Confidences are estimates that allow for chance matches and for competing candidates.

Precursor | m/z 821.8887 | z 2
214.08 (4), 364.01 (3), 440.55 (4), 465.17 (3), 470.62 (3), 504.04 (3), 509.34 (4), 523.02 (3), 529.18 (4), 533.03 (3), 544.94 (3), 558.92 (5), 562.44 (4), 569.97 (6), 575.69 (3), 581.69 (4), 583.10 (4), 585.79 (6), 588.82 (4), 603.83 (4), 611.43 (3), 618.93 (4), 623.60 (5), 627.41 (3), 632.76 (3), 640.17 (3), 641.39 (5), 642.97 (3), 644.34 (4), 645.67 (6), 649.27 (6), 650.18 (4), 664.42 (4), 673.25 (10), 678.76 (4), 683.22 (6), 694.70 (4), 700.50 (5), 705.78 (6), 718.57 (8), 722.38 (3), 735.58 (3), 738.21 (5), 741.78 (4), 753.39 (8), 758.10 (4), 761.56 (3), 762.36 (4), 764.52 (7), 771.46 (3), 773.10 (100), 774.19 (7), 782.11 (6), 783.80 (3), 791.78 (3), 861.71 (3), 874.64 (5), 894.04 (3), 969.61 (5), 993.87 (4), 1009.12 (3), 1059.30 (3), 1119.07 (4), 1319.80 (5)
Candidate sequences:
- S[Phospho]RISSASTPQTSQGR [more likely than not, 80%]
Fragment annotation: 874.64 y8+; 1319.80 y13+; 611.43 b5+; 664.42 b6-H2O+; 773.10 precursor-H3PO4++

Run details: The sample derives from Saccharomyces cerevisiae. The study examines how the TORC1 regulators Ait1, Gcn2 and SEAC/GATOR tune TORC1 signalling in budding yeast as cells shift from glutamine to proline medium and then to complete nitrogen starvation. Phosphoproteomics, with total protein measured from the enrichment flow-through, is compared across mutant strains and nitrogen conditions. Protein digestion was performed with trypsin. Spectra were acquired on Orbitrap Fusion Lumos. Expect fragment mass errors of up to 0.5 m/z.